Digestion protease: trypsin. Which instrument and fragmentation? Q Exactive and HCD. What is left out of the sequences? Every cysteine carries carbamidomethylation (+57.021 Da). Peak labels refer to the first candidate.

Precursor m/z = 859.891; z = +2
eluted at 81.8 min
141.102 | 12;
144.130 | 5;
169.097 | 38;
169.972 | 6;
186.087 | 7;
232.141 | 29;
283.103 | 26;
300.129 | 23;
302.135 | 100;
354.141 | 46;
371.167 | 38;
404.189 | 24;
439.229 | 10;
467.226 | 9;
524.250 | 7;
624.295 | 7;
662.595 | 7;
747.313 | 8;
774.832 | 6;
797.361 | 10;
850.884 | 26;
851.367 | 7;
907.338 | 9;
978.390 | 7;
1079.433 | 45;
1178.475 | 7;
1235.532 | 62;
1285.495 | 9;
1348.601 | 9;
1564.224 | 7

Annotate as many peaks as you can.
- y2 +GR, 232.141
- y4 +GD, 404.189
- y7 +DID, 747.313
- y9 +AC, 978.390
- y10 +T, 1079.433
- y12 +GV, 1235.532
- y13 +I, 1348.601
- b2 +QG, 186.087
- b3 +N, 300.129
- b4 +A, 371.167
- b3-17, 283.103
- b4-17, 354.141
- b5-17, 467.226
- b6-17, 524.250
- precursor-18^2, 850.884
- precursor-17^2, 851.367

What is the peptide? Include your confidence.
1. QGNAIGVTACDIDGDGR (99%)